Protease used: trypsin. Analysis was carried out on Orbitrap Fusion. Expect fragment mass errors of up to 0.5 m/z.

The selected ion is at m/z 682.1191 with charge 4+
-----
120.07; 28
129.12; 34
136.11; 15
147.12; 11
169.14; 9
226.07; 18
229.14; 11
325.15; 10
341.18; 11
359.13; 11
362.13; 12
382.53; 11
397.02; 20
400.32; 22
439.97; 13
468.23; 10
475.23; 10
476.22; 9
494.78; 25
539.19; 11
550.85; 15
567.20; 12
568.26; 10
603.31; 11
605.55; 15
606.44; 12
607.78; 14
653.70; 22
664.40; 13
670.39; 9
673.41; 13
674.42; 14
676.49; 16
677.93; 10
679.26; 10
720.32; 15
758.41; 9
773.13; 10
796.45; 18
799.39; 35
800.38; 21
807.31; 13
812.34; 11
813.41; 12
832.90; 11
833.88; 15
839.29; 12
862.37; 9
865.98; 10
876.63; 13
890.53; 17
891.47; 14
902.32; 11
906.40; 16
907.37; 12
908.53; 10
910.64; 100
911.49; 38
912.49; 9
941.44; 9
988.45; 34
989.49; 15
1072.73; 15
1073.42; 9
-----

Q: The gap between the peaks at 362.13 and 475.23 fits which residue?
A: For a gap of 113.10, the match is leucine or isoleucine (L/I), with residue mass 113.08.

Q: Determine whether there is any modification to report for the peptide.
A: No, none.

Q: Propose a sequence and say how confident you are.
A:
#1 GGPQGGKPAGVPSRPPNAPGFPVQISQK (confidence 0.99)

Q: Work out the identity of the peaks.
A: y1 +K = 147.12, y3 +SQ = 362.13, y4 +I = 475.23, y5 +Q = 603.31, y7 +PV = 799.39, y7++ = 400.32, y10++ +PGF = 550.85, y17++ = 910.64, y19++ +GV = 988.45, y21++ +PA = 1072.73, b5 = 397.02, b8 +GKP = 679.26, b10 +AG = 807.31, b11 +V = 906.40, b18++ = 813.41, b20++ +PG = 890.53, y1-H2O = 129.12, b13-NH3 = 1073.42, y16++ or b19++ = 862.37, imm(F) = 120.07, y7 isotope = 800.38, b11 isotope = 907.37

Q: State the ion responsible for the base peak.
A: m/z 910.64 = y17++; the last 17 residues (PSRPPNAPGFPVQISQK), charge 2+.